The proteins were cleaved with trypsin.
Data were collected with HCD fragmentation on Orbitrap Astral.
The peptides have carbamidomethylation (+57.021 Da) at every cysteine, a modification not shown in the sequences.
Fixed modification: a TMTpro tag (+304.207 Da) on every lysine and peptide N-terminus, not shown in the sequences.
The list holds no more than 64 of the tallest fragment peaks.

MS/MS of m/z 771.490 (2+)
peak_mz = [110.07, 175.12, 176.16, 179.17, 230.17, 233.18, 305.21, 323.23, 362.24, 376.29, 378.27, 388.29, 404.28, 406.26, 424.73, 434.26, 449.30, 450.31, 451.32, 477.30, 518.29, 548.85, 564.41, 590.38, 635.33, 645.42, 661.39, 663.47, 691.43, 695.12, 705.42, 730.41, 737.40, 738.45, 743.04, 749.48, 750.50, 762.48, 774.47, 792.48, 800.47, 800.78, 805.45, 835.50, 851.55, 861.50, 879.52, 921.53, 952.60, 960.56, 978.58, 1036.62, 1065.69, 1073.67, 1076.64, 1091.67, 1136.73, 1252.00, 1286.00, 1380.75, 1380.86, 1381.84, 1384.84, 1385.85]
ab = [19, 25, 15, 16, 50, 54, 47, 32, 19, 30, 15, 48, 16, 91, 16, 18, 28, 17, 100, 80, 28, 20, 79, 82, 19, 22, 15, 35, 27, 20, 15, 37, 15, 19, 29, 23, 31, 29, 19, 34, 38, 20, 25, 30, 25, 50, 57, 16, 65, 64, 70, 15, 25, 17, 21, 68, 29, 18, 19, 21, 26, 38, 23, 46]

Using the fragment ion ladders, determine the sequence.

The uncharged mass of the precursor at m/z 771.490 (2+) is 1540.965 Da.

y series, C-terminal end first, starting from the mass of water plus a proton (19.018):
y1 451.32: +432.30 = K(+304.21)
y2 564.41: +113.09 = L/I
y3 663.47: +99.06 = V
y4 750.50: +87.03 = S
y5 851.55: +101.05 = T
y6 952.60: +101.05 = T
y7 1065.69: +113.09 = L/I
y8 1136.73: +71.04 = A
Difference between MH+ and the last y ion: 405.24 = T with the terminal +304.21

The b-ion series, read from the N-terminus, with a start of 1.007 (one proton):
b1 406.26: +405.25 = T with the terminal +304.21
b2 477.30: +71.04 = A
b3 590.38: +113.08 = L/I
b4 691.43: +101.05 = T
b5 792.48: +101.05 = T
b6 879.52: +87.04 = S
b7 978.58: +99.06 = V
b8 1091.67: +113.09 = L/I
MH+ - H2O - last b ion: 432.29 = K(+304.21)

For the matched peptide, TALTTSVLK, the calculated mass is 1540.969 Da. These steps cannot tell L from I.

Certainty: 0.99
Ion assignments: y1 at 451.32; b1 at 406.26; b3 at 590.38; b2 at 477.30; y2 at 564.41; b7 at 978.58; b8 at 1091.67; y6 at 952.60; b7-18 at 960.56; b6 at 879.52; b6-18 at 861.50; intact tag at 305.21; y3 at 663.47; b5 at 792.48; y4 at 750.50; parent-18^2 at 762.48; y8 at 1136.73; a2 at 449.30; b4 at 691.43; y5 at 851.55; y7 at 1065.69; b5-18 at 774.47; b8-18 at 1073.67; a1 at 378.27